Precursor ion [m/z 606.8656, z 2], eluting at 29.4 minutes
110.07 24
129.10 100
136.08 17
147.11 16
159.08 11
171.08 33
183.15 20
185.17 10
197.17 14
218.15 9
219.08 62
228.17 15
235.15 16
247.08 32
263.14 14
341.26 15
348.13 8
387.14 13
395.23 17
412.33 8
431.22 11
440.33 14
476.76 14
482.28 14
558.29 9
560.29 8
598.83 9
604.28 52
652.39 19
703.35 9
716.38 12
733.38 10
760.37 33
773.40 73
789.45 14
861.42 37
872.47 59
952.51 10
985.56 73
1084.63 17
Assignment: KVIVGGVNSPSR [0.99]
Elemental formula: C52H93N17O16 | Monoisotopic mass: 1211.6986 Da | Intensity explained: 31% | Backbone bonds with an ion: 6 of 11 | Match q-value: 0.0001 | Organism: Carnobacterium maltaromaticum | Stretches of unproven order: G6-V7, N8-R12
Annotated peaks:
110.07 24 unknown
129.10 100 unknown
136.08 17 unknown
147.11 16 unknown
159.08 11 unknown
171.08 33 unknown
183.15 20 unknown
185.17 10 unknown
197.17 14 unknown
218.15 9 unknown
219.08 62 unknown
228.17 15 b2
235.15 16 unknown
247.08 32 unknown
263.14 14 unknown
341.26 15 b3
348.13 8 unknown
387.14 13 unknown
395.23 17 unknown
412.33 8 a4
431.22 11 unknown
440.33 14 b4
476.76 14 unknown
482.28 14 unknown
558.29 9 unknown
560.29 8 y5
598.83 9 unknown
604.28 52 unknown
652.39 19 unknown
703.35 9 unknown
716.38 12 y7
733.38 10 unknown
760.37 33 unknown
773.40 73 y8
789.45 14 unknown
861.42 37 unknown
872.47 59 y9
952.51 10 unknown
985.56 73 y10
1084.63 17 y11
Probable co-eluting peptide: VYYHGLPTHK (2+), giving y1 (147.11), b2 (263.14), y4 (482.28), y6 (652.39), b6 (733.38), y7 (789.45), y8 (952.51)

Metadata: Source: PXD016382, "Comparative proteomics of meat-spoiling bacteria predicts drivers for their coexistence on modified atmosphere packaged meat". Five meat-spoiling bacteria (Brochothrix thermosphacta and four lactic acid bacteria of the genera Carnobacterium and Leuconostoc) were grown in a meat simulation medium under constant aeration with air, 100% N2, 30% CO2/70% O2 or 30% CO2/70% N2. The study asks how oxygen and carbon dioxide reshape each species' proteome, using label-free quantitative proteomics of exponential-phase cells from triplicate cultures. Digestion protease: trypsin. Instrument and fragmentation method: Q Exactive HF-X, HCD.